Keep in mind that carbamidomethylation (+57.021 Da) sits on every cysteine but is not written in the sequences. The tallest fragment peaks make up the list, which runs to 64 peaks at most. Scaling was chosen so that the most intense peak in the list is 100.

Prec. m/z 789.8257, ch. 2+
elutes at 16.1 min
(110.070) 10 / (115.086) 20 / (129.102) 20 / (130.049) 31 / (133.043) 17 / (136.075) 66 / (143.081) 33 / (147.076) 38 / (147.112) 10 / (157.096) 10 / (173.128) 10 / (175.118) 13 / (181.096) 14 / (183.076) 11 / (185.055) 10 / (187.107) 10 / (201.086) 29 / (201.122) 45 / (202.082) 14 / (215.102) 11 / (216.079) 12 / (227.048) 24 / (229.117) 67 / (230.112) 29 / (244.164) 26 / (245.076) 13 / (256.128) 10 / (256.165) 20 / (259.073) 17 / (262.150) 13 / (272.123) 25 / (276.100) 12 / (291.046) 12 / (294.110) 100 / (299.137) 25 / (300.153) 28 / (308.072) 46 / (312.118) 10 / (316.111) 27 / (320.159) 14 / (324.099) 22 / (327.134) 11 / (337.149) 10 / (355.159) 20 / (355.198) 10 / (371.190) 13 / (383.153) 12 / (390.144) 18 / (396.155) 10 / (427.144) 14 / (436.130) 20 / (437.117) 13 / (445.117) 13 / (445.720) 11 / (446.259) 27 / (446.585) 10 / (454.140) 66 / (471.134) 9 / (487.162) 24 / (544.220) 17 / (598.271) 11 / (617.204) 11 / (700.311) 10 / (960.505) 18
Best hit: VEAEDVGVYYCM(+15.99)Q
Conf.: near certain
Alternatives: none close
PTMs: oxidation on M12
Chemical formula: C67H99N15O25S2
Bonds covered: 8 of 12
Neutral mass: 1577.637 Da
Residues whose order the peaks leave open: V1-E2, E4-D5, V6-G7, V8-Y9
Fragment matches: 147.076 y1; 294.110 y2; 454.140 y3; 617.204 y4; 229.117 b2; 300.153 b3; 544.220 b5; 700.311 b7; 130.049 y1-NH3; 230.112 y2-CH4SO; 276.100 y2-H2O; 390.144 y3-CH4SO; 436.130 y3-H2O; 437.117 y3-NH3; 201.122 a2; 256.165 internal-VGV; 272.123 internal-DVG; 316.111 internal-AED; 320.159 internal-GVY; 371.190 internal-DVGV; 471.134 internal-YCM(+15.99); 487.162 internal-YYC; 133.043 immonium C(cam); 136.075 immonium Y

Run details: Protease used: trypsin. Instrument: Q Exactive; fragmentation: HCD.